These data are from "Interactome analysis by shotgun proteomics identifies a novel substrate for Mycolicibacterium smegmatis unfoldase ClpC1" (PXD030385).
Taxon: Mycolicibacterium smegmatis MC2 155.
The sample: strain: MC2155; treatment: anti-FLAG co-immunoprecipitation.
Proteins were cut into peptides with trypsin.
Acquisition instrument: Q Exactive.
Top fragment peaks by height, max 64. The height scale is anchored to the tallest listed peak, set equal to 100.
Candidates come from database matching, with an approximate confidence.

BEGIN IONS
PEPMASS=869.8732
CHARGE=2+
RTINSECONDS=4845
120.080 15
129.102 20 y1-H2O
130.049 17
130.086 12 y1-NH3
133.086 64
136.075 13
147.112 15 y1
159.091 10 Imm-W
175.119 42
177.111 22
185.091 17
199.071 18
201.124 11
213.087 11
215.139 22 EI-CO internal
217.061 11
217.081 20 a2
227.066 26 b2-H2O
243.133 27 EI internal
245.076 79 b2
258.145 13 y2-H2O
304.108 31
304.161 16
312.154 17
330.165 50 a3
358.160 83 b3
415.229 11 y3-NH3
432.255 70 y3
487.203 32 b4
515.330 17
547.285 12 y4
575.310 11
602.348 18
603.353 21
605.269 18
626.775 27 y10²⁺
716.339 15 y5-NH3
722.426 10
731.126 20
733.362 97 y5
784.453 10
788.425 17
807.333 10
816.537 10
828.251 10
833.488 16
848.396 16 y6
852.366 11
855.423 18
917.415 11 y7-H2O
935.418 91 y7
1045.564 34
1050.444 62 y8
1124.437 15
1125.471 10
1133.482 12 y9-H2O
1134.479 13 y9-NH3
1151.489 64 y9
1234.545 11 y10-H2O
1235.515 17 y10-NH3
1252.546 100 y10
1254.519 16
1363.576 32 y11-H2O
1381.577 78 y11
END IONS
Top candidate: [Formyl]-SEIETTDSDWDREK (0.90)
Explained intensity: 66%
Order not shown by the fragments: S1-E2, R12-E13